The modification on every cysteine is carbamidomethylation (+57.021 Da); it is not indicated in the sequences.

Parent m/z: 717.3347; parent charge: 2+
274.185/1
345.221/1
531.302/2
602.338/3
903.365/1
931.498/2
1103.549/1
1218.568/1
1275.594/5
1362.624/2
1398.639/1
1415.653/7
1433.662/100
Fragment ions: y2 at 274.185; y3 at 345.221; y4 at 531.302; y5 at 602.338; b9 at 903.365; y7 at 931.498; y9 at 1103.549; y10 at 1218.568; y11 at 1275.594; y12 at 1362.624; precursor at 1433.662
Top hit: ASGDGDK(hib)DAWAVR (90%)
Mods: hydroxyisobutyrylation on K7
Formula: C60H92N18O23
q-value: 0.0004
Protein match: Aspartate aminotransferase, mitochondrial (Got2, P05202)
Taxon: Mus musculus
Cleavage: one end was not made by the enzyme
Residues whose order the peaks leave open: G5-D6, K7-D8, V12-R13

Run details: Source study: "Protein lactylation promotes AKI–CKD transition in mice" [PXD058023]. Sample organism: Mus musculus. Experimental condition: material: kidney. Digested with trypsin. Data acquired on timsTOF Pro. The peak lists were processed by MaxQuant, which moves fragments of known charge to their 1+ m/z.